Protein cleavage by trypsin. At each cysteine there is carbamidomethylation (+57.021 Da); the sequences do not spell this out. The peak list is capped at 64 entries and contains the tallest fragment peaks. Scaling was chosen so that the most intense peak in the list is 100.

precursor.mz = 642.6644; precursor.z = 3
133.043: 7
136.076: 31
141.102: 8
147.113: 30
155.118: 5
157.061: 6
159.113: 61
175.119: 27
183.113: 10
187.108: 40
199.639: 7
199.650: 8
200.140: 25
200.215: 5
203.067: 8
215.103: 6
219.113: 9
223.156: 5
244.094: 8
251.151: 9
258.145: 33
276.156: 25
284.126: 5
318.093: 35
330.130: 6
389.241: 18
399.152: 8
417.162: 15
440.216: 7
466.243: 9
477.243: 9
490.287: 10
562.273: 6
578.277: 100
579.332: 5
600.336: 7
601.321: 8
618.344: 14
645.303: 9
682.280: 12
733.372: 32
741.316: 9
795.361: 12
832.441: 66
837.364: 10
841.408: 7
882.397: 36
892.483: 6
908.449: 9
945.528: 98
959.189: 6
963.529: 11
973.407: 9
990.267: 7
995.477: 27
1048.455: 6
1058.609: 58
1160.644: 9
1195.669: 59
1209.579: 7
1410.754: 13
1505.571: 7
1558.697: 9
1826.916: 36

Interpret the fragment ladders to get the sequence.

Precursor (3+) at m/z 642.6644: neutral mass 1924.971 Da.

Stepping through the y ions from the C-terminus, beginning from water plus a proton (19.018):
y1 147.113: +128.095 = K
y2 276.156: +129.043 = E
y3 389.241: +113.085 = L/I
y4 490.287: +101.046 = T
y5 618.344: +128.057 = Q
y6 733.372: +115.028 = D
y7 832.441: +99.069 = V
y8 945.528: +113.087 = L/I
y9 1058.609: +113.081 = L/I
y10 1195.669: +137.060 = H
y12 1410.754: +215.085 = possibly N + T, or Q + S
y 1826.916: +416.162 = residues left unassigned
Going from the last y ion to the whole peptide (MH+): 99.06 = V

Take a proton (1.007) as the start and read the b series from the N-terminus:
b2 187.108: +186.101 = possibly S + V
b4 417.162: +230.054 = maybe D + D

b 187.108 plus y 1826.916 differs from the neutral mass plus two protons by 87.04 = S
b 417.162 plus y 1410.754 differs from the neutral mass plus two protons by 99.07 = V

Putting the steps together: VS<230.054>V<215.085>HLLVDQTLEK. This is not a full sequence. I and L are not distinguished.

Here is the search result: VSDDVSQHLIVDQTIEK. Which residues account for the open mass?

230.054: DD, 230.054 by calculation
215.085: SQ, 215.091 by calculation
The whole peptide comes to 1924.974 Da, against 1924.971 measured.

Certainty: 99%
Fragment assignments: y(8) at 945.528, y(7) at 832.441, a(2) at 159.113, y(10) at 1195.669, y(9) at 1058.609, b(2) at 187.108, y(16) at 1826.916, int SDD at 318.093, y(2)-H2O at 258.145, y(6) at 733.372, y(1) at 147.113, y(2) at 276.156, y(3) at 389.241, b(4) at 417.162, y(5) at 618.344, y(12) at 1410.754, y(4) at 490.287, int HL at 251.151, int SQHL at 466.243, int DQ at 244.094, y(5)-NH3 at 601.321, b(4)-H2O at 399.152, int SD at 203.067, y(5)-H2O at 600.336, int DV at 215.103, int DDV at 330.130, int HL-CO at 223.156, b(3)-H2O at 284.126